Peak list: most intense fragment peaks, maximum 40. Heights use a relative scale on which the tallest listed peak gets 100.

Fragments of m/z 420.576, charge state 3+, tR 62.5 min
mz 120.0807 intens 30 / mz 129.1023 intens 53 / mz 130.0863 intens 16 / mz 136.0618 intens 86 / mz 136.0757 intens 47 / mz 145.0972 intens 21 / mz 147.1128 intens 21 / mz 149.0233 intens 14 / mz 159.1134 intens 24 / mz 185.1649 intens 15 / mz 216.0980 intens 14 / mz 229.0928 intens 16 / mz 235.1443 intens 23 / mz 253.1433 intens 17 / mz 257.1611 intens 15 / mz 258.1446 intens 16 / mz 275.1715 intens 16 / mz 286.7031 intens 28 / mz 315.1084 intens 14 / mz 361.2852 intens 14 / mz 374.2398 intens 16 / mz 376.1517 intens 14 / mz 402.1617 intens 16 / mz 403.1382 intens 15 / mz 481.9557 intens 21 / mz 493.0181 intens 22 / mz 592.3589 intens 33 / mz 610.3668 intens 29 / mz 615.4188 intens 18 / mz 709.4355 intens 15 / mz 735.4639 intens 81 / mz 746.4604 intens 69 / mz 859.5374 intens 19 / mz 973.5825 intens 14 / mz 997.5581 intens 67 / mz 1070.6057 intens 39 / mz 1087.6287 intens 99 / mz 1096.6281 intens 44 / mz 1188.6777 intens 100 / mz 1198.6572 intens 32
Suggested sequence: ATNNLMKLVQK (confidence 0.99)
Mods: none | Calculated mass: 1258.7067 Da | Share of listed intensity explained: 42% | Cleavages seen: 9 of 10 | Protein match: Serine/threonine-protein phosphatase 2A 65 kDa regulatory subunit A beta isoform (PPP2R1B, P30154) | Neutral mass: 1258.706 Da | Residues the ladder does not order: K7-L8
Explained peaks:
y1 +K 147.1128
y2 +Q 275.1715
y3 +V 374.2398
y5 +KL 615.4188
y6 +M 746.4604
y7 +L 859.5374
y8 +N 973.5825
y9 +N 1087.6287
y10 +T 1188.6777
y1-H2O 129.1023
y1-NH3 130.0863
y2-H2O 257.1611
y2-NH3 258.1446
y9-NH3 1070.6057
a2 145.0972

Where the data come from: Biological source: Homo sapiens. Recorded for this sample: material: primary tumor tissue (colon); clinical group: colorectal adenocarcinoma; extract: HLA class I peptides (W6/32 immunoprecipitation). Take into account that no protease digestion was applied to these peptides. Mass spectrometer used: Orbitrap Ascend.